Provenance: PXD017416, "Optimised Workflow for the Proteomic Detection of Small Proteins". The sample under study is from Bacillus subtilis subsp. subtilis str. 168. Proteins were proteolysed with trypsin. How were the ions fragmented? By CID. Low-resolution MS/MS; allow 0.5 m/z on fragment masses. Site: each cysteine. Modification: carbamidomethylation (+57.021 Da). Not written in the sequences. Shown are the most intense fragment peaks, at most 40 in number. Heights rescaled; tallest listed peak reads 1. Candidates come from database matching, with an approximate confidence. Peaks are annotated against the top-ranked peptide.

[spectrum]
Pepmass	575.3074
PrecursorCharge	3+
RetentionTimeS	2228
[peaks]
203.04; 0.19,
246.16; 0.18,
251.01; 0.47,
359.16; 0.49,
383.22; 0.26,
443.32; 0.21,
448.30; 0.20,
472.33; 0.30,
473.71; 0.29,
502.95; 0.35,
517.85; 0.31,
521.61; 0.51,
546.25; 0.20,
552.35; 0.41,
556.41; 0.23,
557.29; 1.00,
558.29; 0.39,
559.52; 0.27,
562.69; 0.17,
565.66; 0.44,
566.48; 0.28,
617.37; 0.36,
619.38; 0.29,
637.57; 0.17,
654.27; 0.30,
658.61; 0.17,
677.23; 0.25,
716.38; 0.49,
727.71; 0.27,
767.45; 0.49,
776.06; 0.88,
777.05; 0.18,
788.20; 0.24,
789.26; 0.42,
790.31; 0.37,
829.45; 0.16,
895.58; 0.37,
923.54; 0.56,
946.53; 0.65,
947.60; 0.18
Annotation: y4 at 546.25, y5 +A at 617.37, y6 +V at 716.38, y7 +I at 829.45, b6 at 637.57, b8 +EE at 895.58, b8 2+ at 448.30, b12 2+ at 658.61, b14 2+ +FD at 789.26, b6-H2O at 619.38
Proposed peptide: APRQIAEEIVAHFDK
Assignment confidence: 99%
Other contenders: none in contention
Chemical formula: C77H122N22O23
Calculated monoisotopic mass: 1722.9053 Da
Precursor error: -2.9 ppm
Bond coverage: 7 of 14
Neutral mass: 1722.900 Da